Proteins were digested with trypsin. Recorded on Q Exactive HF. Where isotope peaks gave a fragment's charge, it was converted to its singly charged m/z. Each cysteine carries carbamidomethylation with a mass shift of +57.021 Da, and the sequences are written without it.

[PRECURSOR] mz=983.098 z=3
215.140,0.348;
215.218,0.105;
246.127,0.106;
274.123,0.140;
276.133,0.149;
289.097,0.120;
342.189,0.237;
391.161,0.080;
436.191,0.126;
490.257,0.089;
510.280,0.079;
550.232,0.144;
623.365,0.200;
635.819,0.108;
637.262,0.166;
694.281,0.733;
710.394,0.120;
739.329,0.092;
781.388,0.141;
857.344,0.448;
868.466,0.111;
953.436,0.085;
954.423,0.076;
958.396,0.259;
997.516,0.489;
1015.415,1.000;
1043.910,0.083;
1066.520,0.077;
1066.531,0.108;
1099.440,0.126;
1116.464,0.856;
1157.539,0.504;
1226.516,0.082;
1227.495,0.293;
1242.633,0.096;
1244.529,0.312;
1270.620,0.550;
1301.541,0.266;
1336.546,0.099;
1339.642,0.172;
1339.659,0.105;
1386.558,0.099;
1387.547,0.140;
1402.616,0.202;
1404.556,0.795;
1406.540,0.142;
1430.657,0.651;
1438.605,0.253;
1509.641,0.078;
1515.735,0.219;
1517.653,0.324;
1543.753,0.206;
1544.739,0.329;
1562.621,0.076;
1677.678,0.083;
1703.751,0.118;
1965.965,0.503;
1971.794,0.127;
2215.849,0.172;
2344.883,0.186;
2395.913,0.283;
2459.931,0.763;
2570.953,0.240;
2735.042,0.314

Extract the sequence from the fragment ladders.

With m/z 983.098 and charge 3+, the precursor has a neutral mass of 2946.272 Da.

y-ion series, C-terminus onward, starting at 19.018 (water plus a proton):
y ion 436.191: +417.173 = unidentified residues
y ion 550.232: +114.041 = N
y ion 637.262: +87.030 = S
y ion 694.281: +57.019 = G
y ion 857.344: +163.063 = Y
y ion 958.396: +101.052 = T
y ion 1015.415: +57.019 = G
y ion 1116.464: +101.049 = T
y ion 1244.529: +128.065 = Q
y ion 1404.556: +160.027 = C(+57.02)
y ion 1517.653: +113.097 = L/I
y ion 1677.678: +160.025 = C(+57.02)
From the last y ion up to MH+: 1269.60 = unidentified residues

Start at 1.007 (a proton) and follow the b series from the N-terminus:
b ion 342.189: +341.182 = unidentified residues
b ion 510.280: +168.091 = a mass that would fit A + P
b ion 623.365: +113.085 = L/I
b ion 710.394: +87.029 = S
b ion 868.466: +158.072 = a mass that would fit A + S, or G + T
b ion 997.516: +129.050 = E
b ion 1157.539: +160.023 = C(+57.02)
b ion 1270.620: +113.081 = L/I
b ion 1430.657: +160.037 = C(+57.02)
b ion 1543.753: +113.096 = L/I

Combined: {341.182}{168.091}LS{158.072}ECLCLCQTGTYGSN{417.173}. These steps give only the mass of each gap. I and L are not distinguished.

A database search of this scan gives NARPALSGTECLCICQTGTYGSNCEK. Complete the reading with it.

NAR accounts for the 341.182 gap (calc. 341.181).
PA accounts for the 168.091 gap (calc. 168.090).
GT accounts for the 158.072 gap (calc. 158.069).
C[Carbamidomethyl]EK accounts for the 417.173 gap (calc. 417.168).
Peptide mass: 2946.273 Da (calculated).

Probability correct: 0.99
Fragment assignments: [(1015.415, "y9"), (1116.464, "y10"), (1404.556, "y12"), (694.281, "y6"), (1430.657, "b13"), (1270.620, "b12"), (1157.539, "b11"), (997.516, "b10"), (857.344, "y7"), (1517.653, "y13"), (1244.529, "y11"), (1227.495, "y11-NH3"), (958.396, "y8"), (342.189, "b3"), (1543.753, "b14"), (623.365, "b6"), (637.262, "y5"), (550.232, "y4"), (274.123, "CL internal"), (1387.547, "y12-NH3"), (1099.440, "y10-NH3"), (436.191, "y3"), (289.097, "CQ internal"), (710.394, "b7"), (1703.751, "b15"), (868.466, "b9"), (635.819, "b12^2+"), (246.127, "CL-CO internal"), (1386.558, "y12-H2O"), (1242.633, "a12"), (490.257, "b10-H2O^2+"), (1677.678, "y14"), (1226.516, "y11-H2O"), (510.280, "b5")]